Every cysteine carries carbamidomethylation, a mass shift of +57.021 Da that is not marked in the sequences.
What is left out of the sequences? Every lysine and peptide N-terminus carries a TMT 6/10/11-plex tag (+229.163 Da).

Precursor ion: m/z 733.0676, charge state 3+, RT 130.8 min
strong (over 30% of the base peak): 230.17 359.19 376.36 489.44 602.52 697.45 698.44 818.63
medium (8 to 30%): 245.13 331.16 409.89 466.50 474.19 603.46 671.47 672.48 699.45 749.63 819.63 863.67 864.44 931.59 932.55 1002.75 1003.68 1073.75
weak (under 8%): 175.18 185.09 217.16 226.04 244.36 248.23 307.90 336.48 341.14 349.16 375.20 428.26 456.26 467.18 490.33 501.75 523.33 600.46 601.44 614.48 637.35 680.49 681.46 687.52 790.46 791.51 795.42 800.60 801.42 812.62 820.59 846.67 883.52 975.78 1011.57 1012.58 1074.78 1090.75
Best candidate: AALEGFLAALQADPPQAER
Reliability: 99%
Modifications: only the fixed ones
Calculated monoisotopic mass: 2196.1742 Da
Precursor error: +3.1 ppm
Matched intensity: 46%
Backbone bonds with an ion: 13 of 18
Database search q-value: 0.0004
Source protein: Amyloid beta precursor like protein 1 (APLP1, P51693)
Species: Homo sapiens
Stretches of unproven order: A1-E4, P15-Q16, A17-E18
Peaks accounted for: 175.18 y1, 375.20 y3, 600.46 y5, 697.45 y6, 812.62 y7, 883.52 y8, 1011.57 y9, 614.48 b4, 671.47 b5, 818.63 b6, 409.89 b6++, 931.59 b7, 466.50 b7++, 1002.75 b8, 1073.75 b9, 680.49 y6-NH3, 795.42 y7-NH3, 800.60 b6-H2O, 672.48 b5 M+1, 698.44 y6 M+1, 819.63 b6 M+1, 1003.68 b8 M+1, 1074.78 b9 M+1

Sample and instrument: Sampled organism(s): Homo sapiens. Enzymatic digestion was performed using trypsin. Which instrument and fragmentation? Orbitrap Fusion and HCD. Fragment tolerance: 0.5 m/z.